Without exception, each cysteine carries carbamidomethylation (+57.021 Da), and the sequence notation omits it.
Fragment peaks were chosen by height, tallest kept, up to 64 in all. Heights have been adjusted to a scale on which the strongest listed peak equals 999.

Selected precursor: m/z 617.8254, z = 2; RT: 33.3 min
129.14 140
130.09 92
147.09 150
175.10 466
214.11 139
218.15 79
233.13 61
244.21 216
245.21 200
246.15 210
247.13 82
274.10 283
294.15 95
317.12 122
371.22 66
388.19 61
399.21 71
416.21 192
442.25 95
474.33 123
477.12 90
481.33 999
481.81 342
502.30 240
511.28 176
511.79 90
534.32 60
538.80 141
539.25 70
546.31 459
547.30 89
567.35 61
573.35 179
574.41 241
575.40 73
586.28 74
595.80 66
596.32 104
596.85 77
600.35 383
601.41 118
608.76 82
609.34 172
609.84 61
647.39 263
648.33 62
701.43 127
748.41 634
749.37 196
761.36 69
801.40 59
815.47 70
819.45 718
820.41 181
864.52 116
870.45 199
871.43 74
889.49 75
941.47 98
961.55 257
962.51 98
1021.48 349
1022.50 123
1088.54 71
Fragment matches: 129.14 is y1-H2O, 147.09 is y1, 218.15 is y2, 246.15 is a3, 274.10 is b3, 371.22 is b4, 474.33 is y4, 481.33 is y8++, 534.32 is b5, 538.80 is y9++, 567.35 is y10++, 573.35 is y5, 608.76 is p-H2O++, 701.43 is y6, 761.36 is b7, 864.52 is y7, 889.49 is b8, 961.55 is y8, 962.51 is y8 13C, 1088.54 is b10
Putative peptide: TGDPYKVQQAK
P(correct): 99%
Monoisotopic mass: 1233.6354 Da
Precursor mass error: +0.7 ppm
Matched intensity: 30%
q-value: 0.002
Protein match: Far upstream element-binding protein 1 (FUBP1, Q96AE4)
Location: 238-248
Organism: Homo sapiens
Neutral mass: 1233.636 Da
Termini: one end was not made by the enzyme
Order not shown by the fragments: none

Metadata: The sample under study is from Homo sapiens. Cleavage enzyme: trypsin. The peptide ions were fragmented by HCD; the mass spectrometer was Orbitrap Fusion Lumos. Low-resolution MS/MS; allow 0.5 m/z on fragment masses.